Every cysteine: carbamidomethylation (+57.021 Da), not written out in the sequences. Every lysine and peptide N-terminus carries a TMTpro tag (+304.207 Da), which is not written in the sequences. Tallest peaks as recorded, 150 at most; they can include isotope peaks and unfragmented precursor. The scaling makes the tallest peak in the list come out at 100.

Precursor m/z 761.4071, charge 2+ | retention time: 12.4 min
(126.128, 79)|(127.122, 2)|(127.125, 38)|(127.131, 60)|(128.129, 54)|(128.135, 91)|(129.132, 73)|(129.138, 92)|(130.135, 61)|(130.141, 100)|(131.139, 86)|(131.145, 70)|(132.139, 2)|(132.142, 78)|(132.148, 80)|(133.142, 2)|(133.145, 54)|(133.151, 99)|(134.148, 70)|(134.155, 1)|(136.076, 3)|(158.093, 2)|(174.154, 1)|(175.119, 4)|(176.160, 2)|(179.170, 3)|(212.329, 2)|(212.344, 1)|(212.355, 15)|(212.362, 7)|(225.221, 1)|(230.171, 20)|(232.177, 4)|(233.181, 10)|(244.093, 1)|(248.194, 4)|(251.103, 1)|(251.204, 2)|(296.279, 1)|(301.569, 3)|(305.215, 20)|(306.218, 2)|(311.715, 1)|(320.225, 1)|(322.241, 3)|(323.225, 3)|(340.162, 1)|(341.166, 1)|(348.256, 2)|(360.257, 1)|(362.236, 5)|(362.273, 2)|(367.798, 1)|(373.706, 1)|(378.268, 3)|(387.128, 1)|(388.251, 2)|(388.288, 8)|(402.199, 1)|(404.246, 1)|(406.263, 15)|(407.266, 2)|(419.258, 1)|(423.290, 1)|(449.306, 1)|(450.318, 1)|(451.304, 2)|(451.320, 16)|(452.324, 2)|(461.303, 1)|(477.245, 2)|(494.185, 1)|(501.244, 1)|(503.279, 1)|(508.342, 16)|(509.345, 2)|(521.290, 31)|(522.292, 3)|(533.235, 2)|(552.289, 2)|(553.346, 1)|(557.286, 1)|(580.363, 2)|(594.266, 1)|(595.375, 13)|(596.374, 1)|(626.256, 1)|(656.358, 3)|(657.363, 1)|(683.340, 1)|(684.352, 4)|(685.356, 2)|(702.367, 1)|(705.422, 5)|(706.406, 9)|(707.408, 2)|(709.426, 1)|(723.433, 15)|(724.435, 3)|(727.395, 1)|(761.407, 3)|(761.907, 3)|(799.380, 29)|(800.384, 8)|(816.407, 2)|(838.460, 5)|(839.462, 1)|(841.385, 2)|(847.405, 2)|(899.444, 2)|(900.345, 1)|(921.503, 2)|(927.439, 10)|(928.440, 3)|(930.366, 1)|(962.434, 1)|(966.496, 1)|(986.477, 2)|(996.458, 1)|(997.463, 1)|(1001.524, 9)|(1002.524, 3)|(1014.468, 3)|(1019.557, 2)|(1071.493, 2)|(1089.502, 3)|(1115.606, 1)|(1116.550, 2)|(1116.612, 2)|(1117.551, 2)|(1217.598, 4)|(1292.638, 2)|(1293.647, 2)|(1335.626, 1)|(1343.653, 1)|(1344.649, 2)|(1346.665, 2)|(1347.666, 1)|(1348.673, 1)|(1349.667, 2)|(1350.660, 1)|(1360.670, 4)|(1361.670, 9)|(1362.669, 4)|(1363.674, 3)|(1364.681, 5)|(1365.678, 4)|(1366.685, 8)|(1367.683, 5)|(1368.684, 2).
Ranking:
#1 TDYDQSGK (0.99)
Chemical formula: C53[13C]14H106N12[15N]4O23
Error: +1.9 ppm
Matched intensity: 87%
Backbone bonds with an ion: 7 of 7
Source protein: Teneurin transmembrane protein 1 (Tenm1, A0ABK0LR19)
Residues: 1899-1906
Precursor neutral mass: 1520.800 Da
Peaks accounted for: y1 = 451.320, y2 = 508.342, y3 = 595.375, y4 = 723.433, y5 = 838.460, y6 = 1001.524, y7 = 1116.550, b1 = 406.263, b2 = 521.290, b3 = 684.352, b4 = 799.380, b5 = 927.439, b6 = 1014.468, b7 = 1071.493, y4-18 = 705.422, y4-17 = 706.406, b2-18 = 503.279, b6-18 = 996.458, a1 = 378.268, a3 = 656.358, a5 = 899.444, a6 = 986.477, parent^2 = 761.407, internal DQ = 244.093, internal YDQS = 494.185, imm(Y) = 136.076, tag ion = 305.215, tag reporter = 126.128, tag reporter = 127.122, tag reporter = 127.125, tag reporter = 127.131, tag reporter = 128.129, tag reporter = 128.135, tag reporter = 129.132, tag reporter = 129.138, tag reporter = 130.135, tag reporter = 130.141, tag reporter = 131.139, tag reporter = 131.145, tag reporter = 132.139, tag reporter = 132.142, tag reporter = 132.148, tag reporter = 133.142, tag reporter = 133.145, tag reporter = 133.151, tag reporter = 134.148, tag reporter = 134.155, tag ion 13C = 306.218, b1 13C = 407.266, y1 13C = 452.324, y2 13C = 509.345, b2 13C = 522.292, y3 13C = 596.374, a3 13C = 657.363, b3 13C = 685.356, y4-17 13C = 707.408, y4 13C = 724.435, parent^2 13C = 761.907, b4 13C = 800.384, y5 13C = 839.462, b5 13C = 928.440, b6-18 13C = 997.463, y6 13C = 1002.524, y7 13C = 1117.551

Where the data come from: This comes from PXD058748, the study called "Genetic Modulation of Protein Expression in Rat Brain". Material from Rattus norvegicus was analysed. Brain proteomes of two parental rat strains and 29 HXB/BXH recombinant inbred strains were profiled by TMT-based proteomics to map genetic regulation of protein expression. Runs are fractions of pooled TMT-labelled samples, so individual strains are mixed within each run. Sample conditions: material: whole brain. Enzyme used for proteolysis: trypsin. For these measurements the instrument was Orbitrap Fusion and fragmentation was done by HCD.